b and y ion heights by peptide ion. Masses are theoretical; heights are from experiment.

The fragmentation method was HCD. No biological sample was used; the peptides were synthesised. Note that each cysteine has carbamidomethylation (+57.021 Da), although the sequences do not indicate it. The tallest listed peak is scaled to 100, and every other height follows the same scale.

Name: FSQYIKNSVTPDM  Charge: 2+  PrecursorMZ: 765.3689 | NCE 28
150.058	2	y1+
235.108	2	b2+
265.085	9	y2+
362.138	100	y3+
363.166	3	b3+
463.186	22	y4+
484.745	1	b8++
526.230	11	b4+
534.280	1	b9++
584.803	3	b10++
633.330	1	b11++
639.314	13	b5+
767.409	1	b6+
881.452	3	b7+
891.424	8	y8+
968.484	3	b8+
1004.508	7	y9+
1067.552	7	b9+
1167.571	6	y10+
1168.600	24	b10+
1295.630	1	y11+
1380.679	1	b12+
1382.662	1	y12+

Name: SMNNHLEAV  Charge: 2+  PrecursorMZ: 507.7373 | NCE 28
118.086	84	y1+
189.123	92	y2+
219.080	32	b2+
584.225	21	b5+
697.309	26	b6+
796.395	75	y7+
826.351	100	b7+

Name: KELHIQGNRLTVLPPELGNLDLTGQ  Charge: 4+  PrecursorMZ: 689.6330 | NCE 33
147.076	53	y1+
204.098	56	y2+
258.145	1	b2+
305.146	23	y3+
371.229	2	b3+
375.219	1	b6++
418.230	4	y4+
430.914	1	b11+++
460.751	1	b8++
463.937	4	b12+++
501.632	13	b13+++
508.288	4	b4+
533.257	1	y5+
533.982	9	b14+++
538.802	1	b9++
566.333	2	b15+++
595.344	2	b10++
609.348	7	b16+++
621.372	4	b5+
645.867	7	b11++
647.042	2	b17+++
666.049	4	b18+++
695.402	30	b12++
704.064	2	b19+++
741.758	8	b20+++
749.430	1	b6+
751.944	100	b13++
780.101	1	b21+++
800.470	9	b14++
817.405	1	y8+
817.795	1	b22+++
848.996	1	b15++
851.478	1	b23+++
870.485	1	b24+++
913.518	34	b16++
930.489	1	y9+
970.060	8	b17++
998.571	8	b18++
1055.592	7	b19++
1112.134	1	b20++
1156.584	1	y11+
1169.647	6	b21++
1389.796	1	b12+
1502.880	1	b13+

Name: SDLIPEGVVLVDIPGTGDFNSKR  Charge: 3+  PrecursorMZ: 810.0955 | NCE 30
175.119	5	y1+
203.066	14	b2+
316.150	100	b3+
429.234	10	b4+
539.767	19	y10++
651.357	5	y5+
653.823	2	y12++
759.899	5	y14++
809.433	28	y15++
811.420	5	b8+
887.478	6	y17++
981.475	5	y9+
1000.526	55	y19++
1057.068	2	y20++
1078.528	58	y10+
1191.612	11	y11+
1306.639	17	y12+
1405.707	12	y13+
1518.791	9	y14+
1617.859	3	y15+

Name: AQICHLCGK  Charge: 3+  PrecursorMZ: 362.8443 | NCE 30
147.113	25	y1+
200.103	33	b2+
204.134	45	y2+
307.658	38	y5++
313.187	2	b3+
362.184	10	b6++
364.165	100	y3+
387.673	80	y6++
442.199	2	b7++
444.215	21	y7++
477.249	74	y4+
614.308	72	y5+
774.339	52	y6+

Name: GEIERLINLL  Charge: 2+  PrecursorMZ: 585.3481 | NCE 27
132.102	11	y1+
187.071	11	b2+
245.186	21	y2+
300.155	3	b3+
349.695	2	b6++
359.229	5	y3+
406.237	2	b7++
429.198	1	b4+
463.259	17	b8++
472.313	2	y4+
492.316	1	y8++
519.801	14	b9++
585.299	10	b5+
698.383	14	b6+
741.498	5	y6+
811.467	48	b7+
870.541	13	y7+
925.510	100	b8+
983.625	11	y8+
1038.594	27	b9+

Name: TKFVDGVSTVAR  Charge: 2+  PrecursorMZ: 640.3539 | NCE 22
175.119	7	y1+
230.150	81	b2+
246.156	3	y2+
345.224	2	y3+
377.218	27	b3+
446.272	3	y4+
476.287	25	b4+
525.783	4	y10++
533.304	22	y5+
589.830	11	y11++
591.314	50	b5+
632.373	4	y6+
648.335	3	b6+
689.394	66	y7+
747.404	13	b7+
804.421	51	y8+
834.436	2	b8+
903.489	44	y9+
1034.552	2	b10+
1050.558	100	y10+
1105.589	2	b11+

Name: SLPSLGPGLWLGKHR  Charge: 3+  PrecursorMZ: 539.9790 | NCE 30
175.119	12	y1+
201.123	21	b2+
249.151	2	y4++
298.176	6	b3+
305.693	5	y5++
312.178	9	y2+
398.732	7	y6++
455.275	4	y7++
497.294	24	y4+
532.312	28	y9++
560.822	58	y10++
610.378	17	y5+
617.364	47	y11++
652.366	4	b7+
660.880	60	y12++
709.407	100	y13++
796.458	15	y6+
909.542	8	y7+
966.563	2	y8+
1063.616	12	y9+
1120.637	9	y10+
1121.635	6	b11+
1320.754	1	y12+

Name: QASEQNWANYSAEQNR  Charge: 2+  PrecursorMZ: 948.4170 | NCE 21
175.119	9	y1+
200.103	12	b2+
287.135	6	b3+
289.162	21	y2+
416.178	12	b4+
417.220	29	y3+
544.236	11	b5+
546.263	41	y4+
617.300	36	y5+
658.279	17	b6+
704.332	86	y6+
740.832	10	y12++
805.353	6	y13++
844.358	19	b7+
848.869	34	y14++
867.396	51	y7+
884.388	5	y15++
915.396	14	b8+
981.438	81	y8+
1029.438	10	b9+
1052.476	100	y9+
1192.502	20	b10+
1238.555	43	y10+
1279.534	9	b11+
1350.571	6	b12+
1352.598	35	y11+
1479.614	8	b13+
1480.656	19	y12+
1607.672	6	b14+
1696.731	8	y14+

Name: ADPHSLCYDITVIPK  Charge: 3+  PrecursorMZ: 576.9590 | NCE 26
147.113	13	y1+
187.071	31	b2+
244.166	100	y2+
279.186	6	y5++
311.153	1	b6++
335.729	8	y6++
357.250	22	y3+
391.169	19	b7++
421.183	4	b4+
456.318	20	y4+
472.700	5	b8++
474.774	6	y8++
508.215	3	b5+
530.214	39	b9++
554.789	6	y9++
557.366	87	y5+
586.756	5	b10++
621.299	9	b6+
637.280	9	b11++
670.450	44	y6+
686.814	1	b12++
723.376	6	y12++
771.903	48	y13++
781.330	28	b7+
785.477	45	y7+
829.416	3	y14++
944.393	6	b8+
948.540	18	y8+
1059.420	33	b9+
1108.571	2	y9+
1172.504	3	b10+
1273.552	1	b11+
1308.687	2	y11+
1372.620	1	b12+

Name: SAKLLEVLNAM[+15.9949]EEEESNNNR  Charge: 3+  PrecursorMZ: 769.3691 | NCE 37
159.076	10	b2+
175.119	27	y1+
287.171	18	b3+
289.162	16	y2+
400.255	55	b4+
403.205	20	y3+
484.792	9	b9++
513.340	30	b5+
517.248	29	y4+
520.311	11	b10++
604.280	100	y5+
642.382	45	b6+
733.322	83	y6+
741.451	61	b7+
854.535	25	b8+
862.365	94	y7+
968.578	14	b9+
991.408	66	y8+
1039.615	9	b10+
1120.450	67	y9+
1267.486	6	y10+